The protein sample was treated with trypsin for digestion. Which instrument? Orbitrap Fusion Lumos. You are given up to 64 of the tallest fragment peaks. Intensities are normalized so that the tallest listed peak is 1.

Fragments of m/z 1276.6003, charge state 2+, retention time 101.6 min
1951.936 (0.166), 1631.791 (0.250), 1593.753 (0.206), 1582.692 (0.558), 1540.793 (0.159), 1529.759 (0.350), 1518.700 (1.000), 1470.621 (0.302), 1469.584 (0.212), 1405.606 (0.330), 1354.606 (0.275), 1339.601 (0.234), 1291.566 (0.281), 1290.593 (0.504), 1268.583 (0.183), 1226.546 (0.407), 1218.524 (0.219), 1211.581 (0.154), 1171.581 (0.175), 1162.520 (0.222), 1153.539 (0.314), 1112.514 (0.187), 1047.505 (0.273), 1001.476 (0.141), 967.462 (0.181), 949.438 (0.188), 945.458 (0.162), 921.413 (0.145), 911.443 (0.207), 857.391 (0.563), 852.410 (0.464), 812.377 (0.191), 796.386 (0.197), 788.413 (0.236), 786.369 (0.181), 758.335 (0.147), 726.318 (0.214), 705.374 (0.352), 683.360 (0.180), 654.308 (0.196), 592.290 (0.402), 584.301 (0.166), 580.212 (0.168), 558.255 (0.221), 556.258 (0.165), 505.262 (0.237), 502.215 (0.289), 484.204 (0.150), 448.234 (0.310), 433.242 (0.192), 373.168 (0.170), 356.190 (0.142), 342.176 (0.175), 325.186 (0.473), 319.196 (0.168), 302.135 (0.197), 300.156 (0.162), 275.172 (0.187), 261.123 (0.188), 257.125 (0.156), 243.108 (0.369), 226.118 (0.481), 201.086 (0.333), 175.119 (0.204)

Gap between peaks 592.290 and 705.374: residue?
The difference is 113.084, which corresponds to leucine or isoleucine (L/I), residue mass 113.084.

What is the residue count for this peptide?
A total of 25 residues.

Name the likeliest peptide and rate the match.
AEVSDVANAILDGADC(cam)VM(ox)LSGETAK
Assignment confidence: 99%

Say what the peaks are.
| m/z | ion |
|---|---|
| 1518.70 | y15-CH4SO |
| 857.39 | b9 |
| 1582.69 | y15 |
| 1290.59 | y13-CH4SO |
| 852.41 | y8 |
| 1226.55 | y11 |
| 592.29 | y6 |
| 705.37 | y7 |
| 201.09 | b2 |
| 448.23 | y4 |
| 502.22 | b5 |
| 1354.61 | y13 |
| 1047.51 | y10-CH4SO |
| 1631.79 | y16-CH4SO |
| 505.26 | y5 |
| 788.41 | y8-CH4SO |
| 726.32 | y14-H2O++ |
| 302.14 | VSD internal |
| 654.31 | b7-H2O |
| 786.37 | b8 |
| 967.46 | y19-H2O++ |
| 373.17 | SDVA internal |
| 319.20 | y3 |
| 1951.94 | y19 |
| 300.16 | b3 |
| 257.13 | ANA internal |
| 484.20 | b5-H2O |
| 356.19 | VANA internal |

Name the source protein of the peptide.
Pyruvate kinase (g.25095, A0A1B6G1K6, Cuerna arida), residues 393 to 417.